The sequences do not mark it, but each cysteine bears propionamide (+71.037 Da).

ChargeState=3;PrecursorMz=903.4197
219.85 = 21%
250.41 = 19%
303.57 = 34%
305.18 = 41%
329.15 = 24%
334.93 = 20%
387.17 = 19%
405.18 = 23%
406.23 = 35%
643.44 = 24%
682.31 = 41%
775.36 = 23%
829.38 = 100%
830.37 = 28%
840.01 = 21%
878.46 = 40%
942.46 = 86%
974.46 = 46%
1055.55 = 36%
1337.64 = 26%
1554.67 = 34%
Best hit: AVEFQEAQAYAEDNSLLFM(ox)ETSAK
Assignment confidence: 90%
Chemical formula: C118H178N28O43S
Calculated monoisotopic mass: 2707.2323 Da
Intensity explained: 74%
Observed mass: 2707.237 Da
Order taken from the database: A1-A7, Q8-A9, Y10-S15, M19-E20, S22-K24
What each peak is: 829.38: y(7), 942.46: y(8), 974.46: b(9), 305.18: y(3), 682.31: y(6), 878.46: y(8)-CH4SO, 1055.55: y(9), 406.23: y(4), 1554.67: y(14)-NH3, 329.15: internal QEA, 775.36: b(7), 405.18: internal EFQ, 387.17: internal EFQ-H2O

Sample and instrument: Source organism: Bos taurus. Proteins were cut into peptides with trypsin. The experiment used Q Exactive HF as its mass spectrometer.